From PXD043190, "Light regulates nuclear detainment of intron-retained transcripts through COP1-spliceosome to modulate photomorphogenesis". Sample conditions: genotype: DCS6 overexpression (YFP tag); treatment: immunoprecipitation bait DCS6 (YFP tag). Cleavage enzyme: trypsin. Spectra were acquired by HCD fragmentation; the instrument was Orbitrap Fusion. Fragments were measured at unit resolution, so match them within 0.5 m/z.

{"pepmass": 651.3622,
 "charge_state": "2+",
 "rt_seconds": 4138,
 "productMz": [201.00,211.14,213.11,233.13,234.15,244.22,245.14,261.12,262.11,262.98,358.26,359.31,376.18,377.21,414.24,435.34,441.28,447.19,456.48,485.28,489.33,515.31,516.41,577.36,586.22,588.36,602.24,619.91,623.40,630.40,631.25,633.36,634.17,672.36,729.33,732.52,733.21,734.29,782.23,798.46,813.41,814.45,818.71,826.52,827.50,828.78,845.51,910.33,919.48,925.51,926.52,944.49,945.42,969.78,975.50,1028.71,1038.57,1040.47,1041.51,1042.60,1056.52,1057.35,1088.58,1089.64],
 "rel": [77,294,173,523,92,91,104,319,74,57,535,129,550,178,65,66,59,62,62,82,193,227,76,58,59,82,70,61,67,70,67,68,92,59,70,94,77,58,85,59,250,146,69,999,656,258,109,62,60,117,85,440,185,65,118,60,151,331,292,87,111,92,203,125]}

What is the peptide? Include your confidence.
VLDKPFLMPIE 99%

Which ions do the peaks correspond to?
213.11: b2, 261.12: y2, 358.26: y3, 359.31: y3 M+1, 489.33: y4, 602.24: y5, 672.36: a6, 813.41: b7, 814.45: b7 M+1, 944.49: b8, 945.42: b8 M+1